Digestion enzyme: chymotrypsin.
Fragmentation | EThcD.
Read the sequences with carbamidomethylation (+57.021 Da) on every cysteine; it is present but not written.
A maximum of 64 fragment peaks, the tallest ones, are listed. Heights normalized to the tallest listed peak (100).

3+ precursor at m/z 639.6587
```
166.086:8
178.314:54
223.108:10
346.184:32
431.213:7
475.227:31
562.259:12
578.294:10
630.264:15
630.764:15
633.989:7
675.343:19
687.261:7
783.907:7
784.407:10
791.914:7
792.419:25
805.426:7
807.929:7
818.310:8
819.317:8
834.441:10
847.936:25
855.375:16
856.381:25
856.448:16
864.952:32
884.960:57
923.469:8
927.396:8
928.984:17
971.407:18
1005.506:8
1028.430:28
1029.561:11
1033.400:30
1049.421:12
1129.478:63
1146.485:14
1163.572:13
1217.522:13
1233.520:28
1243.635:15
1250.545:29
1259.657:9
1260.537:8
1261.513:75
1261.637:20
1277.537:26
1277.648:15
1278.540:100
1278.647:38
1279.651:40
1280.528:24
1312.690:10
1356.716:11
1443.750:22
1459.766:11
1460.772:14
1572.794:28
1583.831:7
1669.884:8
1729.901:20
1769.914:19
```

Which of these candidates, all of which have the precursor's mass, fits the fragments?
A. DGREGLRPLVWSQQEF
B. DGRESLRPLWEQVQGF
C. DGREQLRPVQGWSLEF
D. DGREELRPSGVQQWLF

Candidate B.

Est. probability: 0.99
Annotated peaks: 166.086 (y1+); 223.108 (y2+); 578.294 (y5+); 1259.657 (y10+); 1459.766 (y12+); 1243.635 (z10+); 1443.750 (z12+); 1572.794 (z13+); 864.952 (z14++); 783.907 (b13++); 847.936 (b14++); 346.184 (c3+); 475.227 (c4+); 562.259 (c5+); 675.343 (c6+); 1356.716 (c11+); 1583.831 (c13+); 792.419 (c13++); 856.448 (c14++); 884.960 (c15++); 1729.901 (z14+H+); 633.989 (p-NH3+++); 784.407 (b13++ isotope); 1460.772 (y12+ isotope)